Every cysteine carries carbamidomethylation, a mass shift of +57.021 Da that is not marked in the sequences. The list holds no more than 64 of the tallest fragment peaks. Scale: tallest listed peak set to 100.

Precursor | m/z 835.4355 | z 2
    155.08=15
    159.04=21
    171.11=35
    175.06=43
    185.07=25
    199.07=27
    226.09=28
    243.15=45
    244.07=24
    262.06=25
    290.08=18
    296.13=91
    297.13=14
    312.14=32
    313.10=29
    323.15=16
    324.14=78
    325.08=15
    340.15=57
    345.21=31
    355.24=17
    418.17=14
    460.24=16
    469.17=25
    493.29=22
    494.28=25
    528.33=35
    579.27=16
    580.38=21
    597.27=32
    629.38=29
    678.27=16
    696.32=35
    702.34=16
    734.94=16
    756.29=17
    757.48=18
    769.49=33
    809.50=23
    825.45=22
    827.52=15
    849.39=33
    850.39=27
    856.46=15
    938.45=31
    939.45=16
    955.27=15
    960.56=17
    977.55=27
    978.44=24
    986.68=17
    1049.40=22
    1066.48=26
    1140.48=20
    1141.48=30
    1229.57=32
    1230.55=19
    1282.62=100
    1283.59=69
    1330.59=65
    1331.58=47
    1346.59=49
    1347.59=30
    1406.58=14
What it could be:
1) VVNQYQELVQNEAK[Label:13C(6)15N(2)] [confident]
PTMs: a heavy SILAC label on K14
Calculated monoisotopic mass: 1668.8562 Da
Precursor mass error: +0.1 ppm
Cleavages seen: 12 of 13
Order taken from the database: none
Interpreted peaks:
y1: 155.08
y2: 226.09
y3: 355.24
y4: 469.17
y5: 597.27
y6: 696.32
y7: 809.50
y8: 938.45
y9: 1066.48
y10: 1229.57
b2: 199.07
b3: 313.10
y5-H2O: 579.27
y6-H2O: 678.27
b3-NH3: 296.13
a2: 171.11
y8 13C: 939.45
y10 13C: 1230.55

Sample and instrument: The origin of the sample is Homo sapiens. Run on Orbitrap Fusion. Expect fragment mass errors of up to 0.5 m/z.